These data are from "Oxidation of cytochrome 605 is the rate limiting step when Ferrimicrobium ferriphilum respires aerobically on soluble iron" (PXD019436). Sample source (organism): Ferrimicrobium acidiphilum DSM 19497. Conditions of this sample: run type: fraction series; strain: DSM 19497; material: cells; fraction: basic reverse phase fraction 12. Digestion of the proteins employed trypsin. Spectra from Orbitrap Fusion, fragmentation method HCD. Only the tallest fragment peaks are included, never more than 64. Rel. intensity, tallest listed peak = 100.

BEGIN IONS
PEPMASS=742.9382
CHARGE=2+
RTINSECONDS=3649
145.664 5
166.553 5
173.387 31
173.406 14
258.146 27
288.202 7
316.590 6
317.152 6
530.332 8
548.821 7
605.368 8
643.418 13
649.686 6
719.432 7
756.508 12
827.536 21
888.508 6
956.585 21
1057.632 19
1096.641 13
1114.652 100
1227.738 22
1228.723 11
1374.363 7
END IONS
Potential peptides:
1) SGIIGTEALILELR	99%
PTMs: none
Molecular formula: C66H117N17O21
Theoretical neutral mass: 1483.8610 Da
Share of listed intensity explained: 73%
Protein match: Acetate--CoA ligase (acsA2, A0A0D8FRT3)
Residues: 574-587
Taxon: Ferrimicrobium acidiphilum
Measured neutral mass: 1483.862 Da
Order taken from the database: S1-I3, L11-E12, L13-R14
Labelled peaks:
y10 1114.652
b3 258.146
y11 1227.738
y7 827.536
y8 956.585
y9 1057.632
y10-18 1096.641
y5 643.418
y6 756.508
y11-18(2+) 605.368
y4 530.332
y10-18(2+) 548.821
y2 288.202